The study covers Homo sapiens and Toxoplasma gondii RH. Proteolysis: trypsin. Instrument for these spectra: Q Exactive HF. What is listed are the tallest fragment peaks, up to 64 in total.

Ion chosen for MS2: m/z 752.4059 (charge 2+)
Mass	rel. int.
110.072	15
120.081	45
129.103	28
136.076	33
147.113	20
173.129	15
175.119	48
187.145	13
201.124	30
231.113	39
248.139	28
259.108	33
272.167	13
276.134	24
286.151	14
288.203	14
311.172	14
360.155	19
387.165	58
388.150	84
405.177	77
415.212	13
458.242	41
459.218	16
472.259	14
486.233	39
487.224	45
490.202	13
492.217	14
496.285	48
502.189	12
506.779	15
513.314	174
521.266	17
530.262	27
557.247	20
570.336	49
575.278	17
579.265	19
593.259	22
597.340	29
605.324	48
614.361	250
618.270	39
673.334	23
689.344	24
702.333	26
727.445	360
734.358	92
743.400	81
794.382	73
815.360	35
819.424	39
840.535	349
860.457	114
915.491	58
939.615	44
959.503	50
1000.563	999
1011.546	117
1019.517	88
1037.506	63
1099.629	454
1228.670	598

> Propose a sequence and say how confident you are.
QFEVC[+57.0215]LITPLQR
How sure: secure, 99%
Other candidates: none in contention

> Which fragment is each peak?
y1 +R 175.119
y4 +PLQ 513.314
y5 +T 614.361
y6 +I 727.445
y7 +L 840.535
y8 +C[+57.0215] 1000.563
y9 +V 1099.629
y10 +E 1228.670
b2 +QF 276.134
b3 +E 405.177
y2-NH3 286.151
y4-NH3 496.285
y5-NH3 597.340
b2-NH3 259.108
b3-H2O 387.165
b3-NH3 388.150
b4-H2O 486.233
a2 248.139
precursor-H2O++ 743.400
imm. F 120.081

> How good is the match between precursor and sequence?
Error in ppm: +3.8 (calculated m/z 752.4030).

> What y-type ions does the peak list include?
y1, y4, y5, y6, y7, y8, y9 and y10.

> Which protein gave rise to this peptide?
Putative transmembrane protein (BN1205_014290, A0A125YJ25, Toxoplasma gondii), residues 1642 to 1653.